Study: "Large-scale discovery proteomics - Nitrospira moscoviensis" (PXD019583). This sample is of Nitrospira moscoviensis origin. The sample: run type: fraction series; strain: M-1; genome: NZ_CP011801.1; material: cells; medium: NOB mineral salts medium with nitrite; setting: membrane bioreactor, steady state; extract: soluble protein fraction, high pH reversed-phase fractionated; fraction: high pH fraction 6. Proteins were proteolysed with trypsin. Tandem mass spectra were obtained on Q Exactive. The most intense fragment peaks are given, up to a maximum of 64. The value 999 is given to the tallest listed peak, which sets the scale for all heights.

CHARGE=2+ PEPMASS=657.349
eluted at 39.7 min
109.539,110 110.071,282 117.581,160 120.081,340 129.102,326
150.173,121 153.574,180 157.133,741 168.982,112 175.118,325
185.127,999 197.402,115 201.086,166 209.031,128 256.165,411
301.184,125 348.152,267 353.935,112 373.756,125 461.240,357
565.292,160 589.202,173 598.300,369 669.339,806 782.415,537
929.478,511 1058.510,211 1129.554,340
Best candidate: ALAEFIAHSQAR [very strong]
PTMs: none | Elemental formula: C58H92N18O17 | Monoisotopic mass: 1312.6888 Da | Explained intensity: 79% | Bonds covered: 8 of 11 | Protein's organism: Nitrospira moscoviensis
Fragment assignments:
| m/z | ion |
|---|---|
| 175.118 | y1 |
| 461.240 | y4 |
| 598.300 | y5 |
| 669.339 | y6 |
| 782.415 | y7 |
| 929.478 | y8 |
| 1058.510 | y9 |
| 1129.554 | y10 |
| 565.292 | y10++ |
| 185.127 | b2 |
| 256.165 | b3 |
| 157.133 | a2 |
| 201.086 | internal-AE |
| 348.152 | internal-AEF |
| 110.071 | imm. H |
| 120.081 | imm. F |